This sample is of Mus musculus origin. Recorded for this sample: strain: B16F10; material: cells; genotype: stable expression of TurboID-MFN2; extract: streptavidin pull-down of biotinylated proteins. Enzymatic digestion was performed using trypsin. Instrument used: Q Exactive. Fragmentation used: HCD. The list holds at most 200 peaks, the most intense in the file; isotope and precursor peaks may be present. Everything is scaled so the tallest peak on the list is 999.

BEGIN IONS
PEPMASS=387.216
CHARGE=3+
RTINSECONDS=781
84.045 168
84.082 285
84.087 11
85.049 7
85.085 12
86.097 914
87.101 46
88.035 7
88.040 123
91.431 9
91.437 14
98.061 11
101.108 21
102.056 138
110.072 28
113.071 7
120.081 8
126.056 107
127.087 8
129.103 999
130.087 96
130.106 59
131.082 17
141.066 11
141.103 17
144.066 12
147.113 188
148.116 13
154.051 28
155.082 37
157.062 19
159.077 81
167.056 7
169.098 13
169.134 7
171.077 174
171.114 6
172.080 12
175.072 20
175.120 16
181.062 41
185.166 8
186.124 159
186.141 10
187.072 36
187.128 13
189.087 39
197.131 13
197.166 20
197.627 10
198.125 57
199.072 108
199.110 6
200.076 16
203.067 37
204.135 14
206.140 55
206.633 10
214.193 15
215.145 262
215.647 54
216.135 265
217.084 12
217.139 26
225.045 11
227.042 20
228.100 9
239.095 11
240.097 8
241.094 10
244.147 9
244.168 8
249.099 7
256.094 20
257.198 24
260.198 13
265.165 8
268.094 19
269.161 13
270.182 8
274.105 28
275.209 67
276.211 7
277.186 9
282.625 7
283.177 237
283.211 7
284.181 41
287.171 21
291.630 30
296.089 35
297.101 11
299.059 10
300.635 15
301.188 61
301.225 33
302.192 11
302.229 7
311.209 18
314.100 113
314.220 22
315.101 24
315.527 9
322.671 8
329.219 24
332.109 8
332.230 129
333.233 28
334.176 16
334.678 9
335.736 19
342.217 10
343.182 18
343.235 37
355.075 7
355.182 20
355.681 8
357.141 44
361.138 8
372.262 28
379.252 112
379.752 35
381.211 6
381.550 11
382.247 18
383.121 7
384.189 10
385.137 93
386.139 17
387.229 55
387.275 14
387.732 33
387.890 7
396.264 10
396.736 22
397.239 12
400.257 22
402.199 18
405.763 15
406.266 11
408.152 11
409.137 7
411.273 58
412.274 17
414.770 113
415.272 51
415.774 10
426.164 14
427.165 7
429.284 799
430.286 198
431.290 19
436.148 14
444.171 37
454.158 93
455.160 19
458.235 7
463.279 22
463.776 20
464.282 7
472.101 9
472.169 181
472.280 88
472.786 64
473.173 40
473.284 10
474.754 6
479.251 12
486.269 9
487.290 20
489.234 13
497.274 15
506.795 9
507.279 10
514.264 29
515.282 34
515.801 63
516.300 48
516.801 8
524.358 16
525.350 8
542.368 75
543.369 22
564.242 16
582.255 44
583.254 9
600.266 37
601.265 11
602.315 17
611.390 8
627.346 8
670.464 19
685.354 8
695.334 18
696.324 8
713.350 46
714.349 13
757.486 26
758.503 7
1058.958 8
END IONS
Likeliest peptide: ESDASKIPGKK 99%
Mods: none | Share of listed intensity explained: 79% | Backbone bonds with an ion: 10 of 10 | Protein match: Kinectin (Ktn1, Q61595) | Residues: 132-142 | Species: Mus musculus | Observed mass: 1158.626 Da | Residues the ladder does not order: none
Matched peaks:
- y1, 147.113
- y2, 275.209
- y3, 332.230
- y4, 429.284
- y4^2, 215.145
- y5, 542.368
- y6, 670.464
- y6^2, 335.736
- y7^2, 379.252
- y8^2, 414.770
- y9^2, 472.280
- y10^2, 515.801
- b2, 217.084
- b3, 332.109
- y1-H2O, 129.103
- y1-NH3, 130.087
- y2-H2O, 257.198
- y3-H2O, 314.220
- y4-H2O, 411.273
- y4-NH3^2, 206.633
- y8-H2O^2, 405.763
- y9-H2O^2, 463.279
- y10-H2O^2, 506.795
- b2-H2O, 199.072
- b3-H2O, 314.100
- b4-H2O, 385.137
- b5-H2O, 472.169
- b6-H2O, 600.266
- b6-H2O^2, 300.635
- b7-H2O, 713.350
- a1, 102.056
- a2, 189.087
- parent-H2O^3, 381.211
- PG-CO internal, 127.087
- AS-CO internal, 131.082
- AS-H2O internal, 141.066
- PG internal, 155.082
- AS internal, 159.077
- SD-CO internal, 175.072
- GK internal, 186.124
- DA internal, 187.072
- SK-H2O internal, 198.125
- SD internal, 203.067
- SK internal, 216.135
- SDA-H2O internal, 256.094
- ASK-H2O internal, 269.161
- SDA internal, 274.105
- PGK internal, 283.177
- ASK internal, 287.171
- SKI-H2O internal, 311.209
- SKI internal, 329.219
- SDAS internal, 361.138
- KIPG internal, 396.264
- ASKI internal, 400.257
- DASK internal, 402.199
- immonium E-H2O, 84.045
- immonium K-NH3, 84.082
- immonium L/I, 86.097
- immonium D, 88.040
- immonium K, 101.108
- immonium E-H2O+i, 85.049
- immonium K-NH3+i, 85.085
- immonium L/I+i, 87.101
- y1-H2O+i, 130.106
- y1+i, 148.116
- GK internal+i, 187.128
- b2-H2O+i, 200.076
- y4^2+i, 215.647
- SK internal+i, 217.139
- y2+i, 276.211
- PGK internal+i, 284.181
- b3-H2O+i, 315.101
- y3+i, 333.233
- y7^2+i, 379.752
- b4-H2O+i, 386.139
- y8-H2O^2+i, 406.266
- y4-H2O+i, 412.274
- y8^2+i, 415.272
- y8^2+2i, 415.774
- y4+i, 430.286
- y4+2i, 431.290
- y9-H2O^2+i, 463.776
- y9-H2O^2+2i, 464.282
- y9^2+i, 472.786
- b5-H2O+i, 473.173
- y9^2+2i, 473.284
- y10^2+i, 516.300
- y10^2+2i, 516.801
- y5+i, 543.369
- b6-H2O+i, 601.265
- b7-H2O+i, 714.349